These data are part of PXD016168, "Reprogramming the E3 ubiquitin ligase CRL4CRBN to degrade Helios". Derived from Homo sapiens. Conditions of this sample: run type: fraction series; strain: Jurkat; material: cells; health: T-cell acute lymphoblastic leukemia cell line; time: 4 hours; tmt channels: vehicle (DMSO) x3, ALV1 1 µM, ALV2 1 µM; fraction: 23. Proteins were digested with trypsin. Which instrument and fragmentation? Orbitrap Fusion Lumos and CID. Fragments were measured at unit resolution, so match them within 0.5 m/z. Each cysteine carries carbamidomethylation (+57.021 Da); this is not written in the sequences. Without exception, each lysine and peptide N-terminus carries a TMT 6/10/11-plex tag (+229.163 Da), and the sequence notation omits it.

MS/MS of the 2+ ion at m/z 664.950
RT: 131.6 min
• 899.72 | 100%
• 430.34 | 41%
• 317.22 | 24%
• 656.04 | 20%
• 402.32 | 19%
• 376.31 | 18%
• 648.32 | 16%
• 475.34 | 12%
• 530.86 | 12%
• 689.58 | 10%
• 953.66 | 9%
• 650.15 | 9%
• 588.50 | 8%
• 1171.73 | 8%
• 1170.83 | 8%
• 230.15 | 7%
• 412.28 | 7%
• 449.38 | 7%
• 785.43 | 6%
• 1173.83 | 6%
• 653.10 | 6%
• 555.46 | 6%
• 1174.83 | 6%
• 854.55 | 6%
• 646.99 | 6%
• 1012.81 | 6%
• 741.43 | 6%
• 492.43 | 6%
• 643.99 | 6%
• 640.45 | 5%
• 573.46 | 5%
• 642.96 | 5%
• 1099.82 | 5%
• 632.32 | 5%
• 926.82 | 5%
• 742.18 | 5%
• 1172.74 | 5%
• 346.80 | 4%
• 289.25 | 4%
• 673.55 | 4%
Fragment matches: y1 at 376.31, y2 at 475.34, y3 at 588.50, y4 at 689.58, y6 at 899.72, y7 at 1012.81, b1 at 317.22, b2 at 430.34, b4 at 640.45, b5 at 741.43, b6 at 854.55, b7 at 953.66, b2-18 at 412.28, a1 at 289.25, a2 at 402.32, precursor-18(2+) at 656.04
Proposed peptides: {"SIPLTIVK": "99%"}
Monoisotopic mass: 1327.8845 Da
Matched intensity: 65%
Backbone bonds with an ion: 6 of 7
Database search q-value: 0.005
Species: Homo sapiens
Termini: one end was not made by the enzyme
Residues whose order the peaks leave open: P3-L4